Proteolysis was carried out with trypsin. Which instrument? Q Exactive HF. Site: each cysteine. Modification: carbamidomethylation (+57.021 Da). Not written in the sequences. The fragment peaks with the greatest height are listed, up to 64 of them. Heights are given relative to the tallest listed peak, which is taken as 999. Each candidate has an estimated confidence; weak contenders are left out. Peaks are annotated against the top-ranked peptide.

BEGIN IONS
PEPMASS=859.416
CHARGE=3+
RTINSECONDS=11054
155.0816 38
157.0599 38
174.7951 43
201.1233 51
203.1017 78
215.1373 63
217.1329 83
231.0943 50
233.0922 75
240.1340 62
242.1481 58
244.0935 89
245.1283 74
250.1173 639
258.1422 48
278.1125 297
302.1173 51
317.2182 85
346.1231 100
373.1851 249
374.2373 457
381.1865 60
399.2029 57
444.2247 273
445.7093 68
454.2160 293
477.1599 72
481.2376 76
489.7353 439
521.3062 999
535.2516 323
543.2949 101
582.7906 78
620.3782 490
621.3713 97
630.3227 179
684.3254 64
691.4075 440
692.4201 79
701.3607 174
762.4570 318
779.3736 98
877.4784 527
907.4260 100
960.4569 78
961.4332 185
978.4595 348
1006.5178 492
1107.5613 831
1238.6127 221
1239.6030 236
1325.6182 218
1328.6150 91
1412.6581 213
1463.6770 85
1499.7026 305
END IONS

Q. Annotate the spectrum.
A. int. TE-CO at 203.1017, int. PF-CO at 217.1329, int. TE at 231.0943, int. MT at 233.0922, int. KE-H2O at 240.1340, int. AAV at 242.1481, int. PF at 245.1283, a2 at 250.1173, int. KE at 258.1422, b2 at 278.1125, y3 at 317.2182, int. TED at 346.1231, int. PFQ at 373.1851, y4 at 374.2373, b6-H2O++ at 381.1865, int. PFQA at 444.2247, b7-NH3++ at 445.7093, b7++ at 454.2160, int. MTED at 477.1599, b8++ at 489.7353, y5 at 521.3062, b4 at 535.2516, b10++ at 582.7906, y6 at 620.3782, int. PFQAVS at 630.3227, y7 at 691.4075, y8 at 762.4570, b6 at 779.3736, y9 at 877.4784, b7 at 907.4260, b8-H2O at 960.4569, b8-NH3 at 961.4332, b8 at 978.4595, y10 at 1006.5178, y11 at 1107.5613, y12 at 1238.6127, y13 at 1325.6182, y14 at 1412.6581, y15 at 1499.7026

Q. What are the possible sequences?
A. NYKEPFQAVSSSMTEDAAVFGGLK
P(correct): 99%

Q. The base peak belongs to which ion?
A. It is y5 at m/z 521.3062: the last 5 residues (FGGLK), charge 1+.